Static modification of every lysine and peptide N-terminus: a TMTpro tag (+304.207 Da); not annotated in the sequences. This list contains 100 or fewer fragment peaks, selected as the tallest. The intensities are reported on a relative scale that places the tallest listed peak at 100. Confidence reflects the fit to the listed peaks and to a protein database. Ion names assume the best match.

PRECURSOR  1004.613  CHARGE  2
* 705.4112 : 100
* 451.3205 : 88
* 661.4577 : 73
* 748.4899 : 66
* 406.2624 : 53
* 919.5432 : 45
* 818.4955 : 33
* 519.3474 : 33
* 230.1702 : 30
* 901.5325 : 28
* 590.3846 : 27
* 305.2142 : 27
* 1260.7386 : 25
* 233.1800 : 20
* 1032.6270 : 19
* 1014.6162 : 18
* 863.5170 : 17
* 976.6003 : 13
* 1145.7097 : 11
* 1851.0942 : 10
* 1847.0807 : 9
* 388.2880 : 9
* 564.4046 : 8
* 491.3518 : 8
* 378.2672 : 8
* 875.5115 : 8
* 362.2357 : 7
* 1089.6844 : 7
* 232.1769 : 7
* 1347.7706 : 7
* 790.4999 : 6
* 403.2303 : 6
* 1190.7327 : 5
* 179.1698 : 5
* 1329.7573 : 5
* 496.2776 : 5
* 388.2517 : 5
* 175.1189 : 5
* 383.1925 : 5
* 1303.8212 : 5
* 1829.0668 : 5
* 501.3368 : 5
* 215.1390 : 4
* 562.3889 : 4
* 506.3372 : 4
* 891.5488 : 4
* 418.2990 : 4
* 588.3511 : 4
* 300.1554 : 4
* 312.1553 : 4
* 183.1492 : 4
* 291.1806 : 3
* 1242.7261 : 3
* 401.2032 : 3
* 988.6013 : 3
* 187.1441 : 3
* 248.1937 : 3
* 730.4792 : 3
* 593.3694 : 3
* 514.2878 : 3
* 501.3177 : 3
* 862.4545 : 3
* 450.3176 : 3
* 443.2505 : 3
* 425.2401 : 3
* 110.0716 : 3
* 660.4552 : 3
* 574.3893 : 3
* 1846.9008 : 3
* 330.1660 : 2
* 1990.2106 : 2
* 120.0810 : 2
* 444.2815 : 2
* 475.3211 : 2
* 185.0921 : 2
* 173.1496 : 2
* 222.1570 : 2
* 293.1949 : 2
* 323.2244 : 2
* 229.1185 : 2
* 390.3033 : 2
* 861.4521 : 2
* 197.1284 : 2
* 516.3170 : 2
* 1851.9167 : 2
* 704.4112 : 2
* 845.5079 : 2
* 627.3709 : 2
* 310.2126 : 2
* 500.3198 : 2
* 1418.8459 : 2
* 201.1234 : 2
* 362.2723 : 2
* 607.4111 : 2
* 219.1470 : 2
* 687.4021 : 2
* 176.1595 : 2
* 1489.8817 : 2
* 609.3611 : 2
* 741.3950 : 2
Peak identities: y1 +K (451.3205), y2 +I (564.4046), y3 +P (661.4577), y4 +S (748.4899), y5 +D (863.5170), y6 +L (976.6003), y7 +L (1089.6844), y8 +T (1190.7327), y9 +L (1303.8212), y10 +D (1418.8459), y11 +A (1489.8817), b1 +T (406.2624), b2 +L (519.3474), b3 +A (590.3846), b4 +D (705.4112), b5 +L (818.4955), b6 +T (919.5432), b7 +L (1032.6270), b8 +L (1145.7097), b9 +D (1260.7386), b10 +S (1347.7706), y4-18 (730.4792), y5-18 (845.5079), b2-18 (501.3368), b4-18 (687.4021), b6-18 (901.5325), b7-18 (1014.6162), b9-18 (1242.7261), b10-18 (1329.7573), a1 (378.2672), a2 (491.3518), a3 (562.3889), a5 (790.4999), a6 (891.5488), int SP (185.0921), int LT-28 (187.1441), int LT-18 (197.1284), int DL-28 (201.1234), int LT (215.1390), int DL (229.1185), int LAD (300.1554), int DLT-18 (312.1553), int DLT (330.1660), int ADLT (401.2032), int DLTL (443.2505), cleaved tag (305.2142)
Candidate sequences:
  TLADLTLLDSPIK, very high
Modified residues: only the fixed ones
Formula: C79[13C]14H160N16[15N]4O27
Calculated mass: 2007.2113 Da
Measured neutral mass: 2007.211 Da
Stretches of unproven order: none

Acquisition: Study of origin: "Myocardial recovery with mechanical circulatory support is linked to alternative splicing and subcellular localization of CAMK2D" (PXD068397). Species: Homo sapiens. Digestion of the proteins employed trypsin. Instrument for these spectra: Q Exactive HF-X. Fragments with a clear isotope pattern were recalculated as singly charged ions.